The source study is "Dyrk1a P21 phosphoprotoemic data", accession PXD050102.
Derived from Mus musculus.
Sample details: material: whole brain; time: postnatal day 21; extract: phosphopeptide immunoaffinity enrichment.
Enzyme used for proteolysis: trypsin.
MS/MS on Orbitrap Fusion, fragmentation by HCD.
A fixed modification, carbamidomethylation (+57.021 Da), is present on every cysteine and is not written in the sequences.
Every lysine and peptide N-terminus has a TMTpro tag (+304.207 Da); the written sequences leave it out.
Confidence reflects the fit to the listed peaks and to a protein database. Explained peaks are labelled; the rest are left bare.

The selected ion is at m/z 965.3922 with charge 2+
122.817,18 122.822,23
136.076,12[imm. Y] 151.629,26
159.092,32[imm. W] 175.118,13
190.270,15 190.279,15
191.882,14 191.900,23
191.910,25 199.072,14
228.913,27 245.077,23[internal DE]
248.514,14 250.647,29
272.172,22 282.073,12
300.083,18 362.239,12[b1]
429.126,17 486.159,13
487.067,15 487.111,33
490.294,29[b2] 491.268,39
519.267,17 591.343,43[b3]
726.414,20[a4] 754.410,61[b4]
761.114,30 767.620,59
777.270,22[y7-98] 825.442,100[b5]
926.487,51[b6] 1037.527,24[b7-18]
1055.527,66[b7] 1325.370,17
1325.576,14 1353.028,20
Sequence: GQTYATEWS[Phospho]DDESG (80%) or GQTYATEWSDDES[Phospho]G (15%)
Same sequence; the site is what is uncertain.
Species: Mus musculus